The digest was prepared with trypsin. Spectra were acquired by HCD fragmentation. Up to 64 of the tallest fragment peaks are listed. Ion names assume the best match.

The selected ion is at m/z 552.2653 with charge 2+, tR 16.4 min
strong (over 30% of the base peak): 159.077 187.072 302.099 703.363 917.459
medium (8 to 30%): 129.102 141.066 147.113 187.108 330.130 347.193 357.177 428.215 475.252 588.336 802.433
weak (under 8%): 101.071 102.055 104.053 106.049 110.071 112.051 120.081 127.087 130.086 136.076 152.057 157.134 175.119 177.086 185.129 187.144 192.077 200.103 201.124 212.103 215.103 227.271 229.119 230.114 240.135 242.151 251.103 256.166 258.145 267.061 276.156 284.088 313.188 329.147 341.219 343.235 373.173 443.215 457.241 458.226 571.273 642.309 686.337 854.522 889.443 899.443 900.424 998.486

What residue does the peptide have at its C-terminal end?
Valine, written V.

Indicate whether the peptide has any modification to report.
No reportable modification.

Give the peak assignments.
* 159.077 = a2+
* 703.363 = y8+
* 187.072 = b2+
* 302.099 = b3+
* 917.459 = y10+
* 347.193 = y4+
* 187.108 = y2-H2O+
* 802.433 = y9+
* 588.336 = y7+
* 330.130 = internal-DVD
* 357.177 = internal-DGAL
* 276.156 = y3+
* 215.103 = internal-DV
* 258.145 = y3-H2O+
* 157.134 = internal-AL-CO
* 242.151 = internal-GAL
* 185.129 = internal-AL
* 284.088 = b3-H2O+
* 230.114 = internal-AAS
* 899.443 = y10-H2O+
* 256.166 = internal-ALA
* 313.188 = internal-GALA
* 212.103 = internal-AAS-H2O

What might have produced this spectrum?
DADVDGALAASV 99%

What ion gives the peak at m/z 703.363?
Ion: y8+. m/z: 703.363. Corresponds to the last 8 residues (DGALAASV), charge 1+.